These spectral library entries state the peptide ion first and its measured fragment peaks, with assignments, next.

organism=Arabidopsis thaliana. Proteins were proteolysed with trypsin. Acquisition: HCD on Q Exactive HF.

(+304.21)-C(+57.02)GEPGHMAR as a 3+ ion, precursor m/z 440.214
(102.055,10) = imm(E), (110.072,14) = imm(H), (112.087,12) = imm(R-NH3), (115.087,6), (116.071,8), (155.082,10)
(158.092,24) = y1-NH3+, (163.096,8), (175.119,55) = y1+, (230.170,9), (232.141,5), (234.087,6)
(255.077,6), (259.140,14), (276.167,100), (305.214,8) = whole tag, (360.198,13), (376.251,24)
(377.197,5) = y3+, (397.150,17), (412.162,6), (451.320,9), (475.320,25), (519.309,6)
(522.267,9) = b2+, (571.277,7) = y5+, (576.368,6), (604.362,35), (650.360,6), (651.311,6) = b3+
(668.329,9) = y6+, (704.366,6), (705.373,6), (706.369,9), (707.378,12), (719.388,25)
(720.386,32), (722.395,44), (723.398,55), (724.403,72)
Posterior probability: 99%

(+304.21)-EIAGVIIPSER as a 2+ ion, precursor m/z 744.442
(110.072,15), (120.081,14), (136.076,28), (158.093,10) = y1-NH3+, (159.092,39), (175.119,65) = y1+
(230.171,30), (279.154,11), (305.214,24) = whole tag, (307.664,19), (406.262,12) = a1+, (410.704,12)
(414.221,13), (434.257,48) = b1+, (451.320,40), (452.250,23), (471.220,31) = y4-NH3+, (488.247,41) = y4+
(519.257,11), (538.353,24), (547.344,15) = b2+, (601.332,10) = y5+, (618.382,11) = b3+, (675.400,24) = b4+
(737.364,19), (774.468,38) = b5+, (870.504,17) = y8+, (887.552,28) = b6+, (941.541,24) = y9+, (1000.635,11) = b7+
(1054.625,29) = y10+, (1258.712,11), (1314.737,11), (1315.737,14), (1327.744,21), (1328.742,31)
(1329.747,32), (1330.751,47), (1331.754,66), (1332.758,100)
Posterior probability: 99%

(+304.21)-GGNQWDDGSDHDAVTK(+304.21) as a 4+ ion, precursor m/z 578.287
(101.071,11) = imm(Q), (102.055,14), (110.072,46) = imm(H), (120.081,13), (136.076,19), (159.092,82) = imm(W)
(175.119,27), (213.087,23), (230.171,29), (253.093,11) = DH internal, (300.119,12), (305.214,28) = whole tag
(362.236,20) = b1+, (388.288,16), (393.199,16), (419.257,28) = b2+, (422.185,18), (451.320,100) = y1+
(457.704,16), (522.357,9), (533.300,29) = b3+, (548.375,9), (550.325,14), (552.368,41) = y2+
(562.354,14), (563.329,15), (580.363,14), (592.291,11), (633.365,11) = a4+, (637.384,33)
(651.437,9) = y3+, (661.360,37) = b4+, (721.407,17), (722.473,14) = y4+, (735.379,9), (813.265,9)
(837.501,10) = y5+, (997.489,14), (998.511,19), (999.515,26)
Posterior probability: 99%

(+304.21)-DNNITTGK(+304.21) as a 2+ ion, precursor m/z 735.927
(173.150,9), (230.171,84), (232.177,17), (305.214,33) = whole tag, (388.288,12), (406.261,10)
(420.241,68) = b1+, (451.320,35) = y1+, (508.342,59) = y2+, (534.284,23) = b2+, (609.389,52) = y3+, (620.333,16) = a3+
(648.327,96) = b3+, (710.437,93) = y4+, (726.919,9) = parent-H2O++, (727.412,25) = parent-NH3++, (733.417,44) = a4+, (761.411,74) = b4+
(818.428,6), (823.521,20) = y5+, (844.448,13) = b5-H2O+, (862.459,38) = b5+, (937.563,10) = y6+, (945.497,11) = b6-H2O+
(963.505,18) = b6+, (1020.528,11) = b7+, (1038.545,8), (1051.606,24) = y7+, (1166.632,10), (1241.679,17)
(1293.692,8), (1295.696,11), (1296.696,15), (1297.703,19), (1298.700,23), (1310.708,26)
(1311.708,36), (1313.717,56), (1314.720,74), (1315.723,100)
Posterior probability: 99%